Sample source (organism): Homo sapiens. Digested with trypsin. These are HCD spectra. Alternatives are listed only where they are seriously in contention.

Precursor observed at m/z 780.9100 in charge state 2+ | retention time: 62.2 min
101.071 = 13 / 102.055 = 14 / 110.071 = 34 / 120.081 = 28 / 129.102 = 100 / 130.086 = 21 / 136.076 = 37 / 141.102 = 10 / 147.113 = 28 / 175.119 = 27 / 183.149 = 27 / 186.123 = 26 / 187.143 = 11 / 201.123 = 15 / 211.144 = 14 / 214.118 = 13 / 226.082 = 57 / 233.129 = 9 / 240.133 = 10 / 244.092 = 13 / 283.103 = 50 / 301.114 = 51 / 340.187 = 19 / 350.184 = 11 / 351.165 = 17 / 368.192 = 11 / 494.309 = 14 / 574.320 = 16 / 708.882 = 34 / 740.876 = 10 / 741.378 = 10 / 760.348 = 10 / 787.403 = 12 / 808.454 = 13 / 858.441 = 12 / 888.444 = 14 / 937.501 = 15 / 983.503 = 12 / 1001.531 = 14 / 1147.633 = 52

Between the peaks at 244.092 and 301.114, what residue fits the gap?
Observed difference: 57.022. Matching residue: glycine (G). Residue mass: 57.021.

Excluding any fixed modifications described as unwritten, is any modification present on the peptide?
Modifications to report: none.

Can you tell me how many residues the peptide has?
Its length is 13 residues.

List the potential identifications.
- ENGLPLEYQEKLK [highly likely]

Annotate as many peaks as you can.
101.07: imm Q, 102.06: a1, 129.10: y1-H2O, 130.09: y1-NH3, 136.08: imm Y, 147.11: y1, 183.15: internal LP-CO, 211.14: internal LP, 226.08: b2-H2O, 244.09: b2, 283.10: b3-H2O, 301.11: b3, 340.19: internal PLE, 574.32: y9²⁺, 760.35: internal PLEYQE, 808.45: y6, 937.50: y7, 1147.63: y9